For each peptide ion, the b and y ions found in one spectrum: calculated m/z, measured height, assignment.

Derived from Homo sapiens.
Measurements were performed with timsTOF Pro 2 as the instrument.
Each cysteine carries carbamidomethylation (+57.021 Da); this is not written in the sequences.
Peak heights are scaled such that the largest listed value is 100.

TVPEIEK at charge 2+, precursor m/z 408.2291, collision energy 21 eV
298.176, 14 b3; 389.239, 20 y3; 427.219, 16 b4;
518.282, 100 y4; 540.303, 12 b5; 615.335, 9 y5;
669.345, 7 b6; 714.403, 46 y6

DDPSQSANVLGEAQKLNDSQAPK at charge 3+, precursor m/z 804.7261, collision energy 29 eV
328.114, 78 b3; 543.205, 53 b5; 630.237, 73 b6;
693.355, 64 y13++; 701.274, 52 b7; 749.897, 39 y14++;
770.866, 61 b15++; 827.408, 100 b16++; 856.452, 60 y16++;
884.429, 25 b17++; 891.971, 47 y17++; 914.385, 40 b9;
935.487, 71 y18++; 941.943, 73 b18++; 999.516, 36 y19++;
1000.542, 38 y9; 1027.469, 61 b10; 1049.488, 51 b20++;
1091.559, 31 y21++; 1128.601, 16 y10

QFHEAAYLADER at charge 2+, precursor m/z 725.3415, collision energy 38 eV
304.162, 19 y2; 490.226, 70 y4; 542.236, 100 b4;
766.373, 50 y6; 837.410, 52 y7; 908.447, 26 y8;
1037.490, 77 y9; 1146.521, 43 b10; 1174.549, 63 y10

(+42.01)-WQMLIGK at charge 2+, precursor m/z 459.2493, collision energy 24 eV
204.134, 49 y2; 317.218, 65 y3; 357.156, 16 b2;
430.302, 58 y4; 488.196, 45 b3; 601.280, 100 b4;
714.364, 74 b5; 771.386, 21 b6

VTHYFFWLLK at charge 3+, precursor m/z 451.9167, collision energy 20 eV
280.184, 51 y4++; 324.661, 45 b5++; 338.182, 34 b3;
353.718, 36 y5++; 373.281, 72 y3; 398.195, 34 b6++;
491.235, 45 b7++; 501.246, 34 b4; 508.784, 36 y7++;
547.777, 36 b8++; 559.360, 78 y4; 577.313, 25 y8++;
627.837, 100 y9++; 648.314, 71 b5; 706.429, 39 y5;
795.382, 32 b6; 853.497, 63 y6; 981.462, 43 b7;
1016.560, 11 y7; 1094.546, 21 b8

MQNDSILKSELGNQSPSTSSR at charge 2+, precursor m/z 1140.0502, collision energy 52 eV
634.315, 100 y6; 689.292, 57 b6; 1133.555, 78 y11;
1259.630, 97 b11; 1262.597, 31 y12; 1349.629, 89 y13

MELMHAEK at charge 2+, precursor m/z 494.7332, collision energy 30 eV
347.193, 5 y3; 484.251, 57 y4; 615.292, 100 y5;
728.376, 85 y6; 857.419, 53 y7

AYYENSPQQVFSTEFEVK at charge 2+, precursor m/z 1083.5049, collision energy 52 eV
522.292, 87 y4; 641.257, 66 b5; 651.335, 83 y5;
728.289, 100 b6; 752.383, 92 y6; 839.415, 51 y7;
986.483, 50 y8; 1081.458, 72 b9; 1085.551, 89 y9;
1213.610, 42 y10; 1438.721, 23 y12; 1525.753, 65 y13

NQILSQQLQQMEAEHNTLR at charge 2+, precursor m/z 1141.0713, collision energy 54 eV
288.203, 74 y2; 356.193, 50 b3; 389.251, 59 y3;
469.277, 76 b4; 503.294, 77 y4; 556.309, 84 b5;
640.353, 100 y5; 684.367, 47 b6; 769.395, 11 y6;
812.426, 33 b7; 840.432, 47 y7; 925.510, 43 b8;
969.475, 30 y8; 1100.515, 37 y9; 1356.632, 56 y11;
1597.775, 33 y13

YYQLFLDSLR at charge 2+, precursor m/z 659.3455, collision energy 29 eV
327.134, 49 b2; 375.235, 66 y3; 455.193, 100 b3;
490.262, 55 y4; 568.277, 53 b4; 603.346, 53 y5;
715.345, 40 b5; 750.414, 47 y6; 863.499, 88 y7;
991.557, 67 y8; 1154.620, 27 y9

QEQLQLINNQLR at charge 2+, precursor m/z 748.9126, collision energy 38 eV
386.167, 36 b3; 499.251, 25 b4; 530.305, 31 y4;
627.310, 8 b5; 644.347, 75 y5; 740.394, 59 b6;
757.432, 82 y6; 853.478, 25 b7; 870.516, 22 y7;
967.521, 47 b8; 998.574, 100 y8; 1111.658, 31 y9;
1239.717, 24 y10

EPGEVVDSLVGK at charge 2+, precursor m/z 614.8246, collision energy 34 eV
503.319, 51 y5; 618.346, 60 y6; 717.414, 57 y7;
816.483, 100 y8; 945.525, 50 y9; 1002.547, 56 y10;
1025.515, 27 b10